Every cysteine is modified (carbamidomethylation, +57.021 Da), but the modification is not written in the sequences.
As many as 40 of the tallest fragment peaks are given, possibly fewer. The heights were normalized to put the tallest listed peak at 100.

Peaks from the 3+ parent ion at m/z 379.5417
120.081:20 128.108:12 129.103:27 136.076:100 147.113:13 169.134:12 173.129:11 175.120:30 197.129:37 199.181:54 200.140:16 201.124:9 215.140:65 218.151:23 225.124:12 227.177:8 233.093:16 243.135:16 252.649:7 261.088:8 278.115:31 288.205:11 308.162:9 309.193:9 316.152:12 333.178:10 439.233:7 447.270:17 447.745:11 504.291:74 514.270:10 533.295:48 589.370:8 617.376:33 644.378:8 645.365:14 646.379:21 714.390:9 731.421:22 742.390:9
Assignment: [+42.0106]-SLYNLGGSKR (80%) or another sequence or form (20%)
Measured neutral mass: 1135.603 Da
Explained peaks:
120.081 20 ?
128.108 12 ?
129.103 27 ?
136.076 100 imm(Y)
147.113 13 ?
169.134 12 ?
173.129 11 ?
175.120 30 y1+
197.129 37 ?
199.181 54 ?
200.140 16 ?
201.124 9 ?
215.140 65 a2+
218.151 23 ?
225.124 12 b2-H2O+
227.177 8 ?
233.093 16 ?
243.135 16 b2+
252.649 7 y5++
261.088 8 ?
278.115 31 internal-YN
288.205 11 ?
308.162 9 ?
309.193 9 y6++
316.152 12 ?
333.178 10 ?
439.233 7 y8-NH3++
447.270 17 y4+
447.745 11 y8++
504.291 74 y5+
514.270 10 ?
533.295 48 ?
589.370 8 ?
617.376 33 y6+
644.378 8 ?
645.365 14 ?
646.379 21 ?
714.390 9 y7-NH3+
731.421 22 y7+
742.390 9 ?

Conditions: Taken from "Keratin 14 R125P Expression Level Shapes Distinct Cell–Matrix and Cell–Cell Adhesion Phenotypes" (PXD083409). Organism of origin: Homo sapiens. The sample: material: integrin adhesion complexes from keratinocytes; time: 72 h culture; extract: DTBP-crosslinked integrin adhesion complex isolation, in-gel trypsin digestion. The sample was digested using trypsin. Note that the instrument was Q Exactive HF.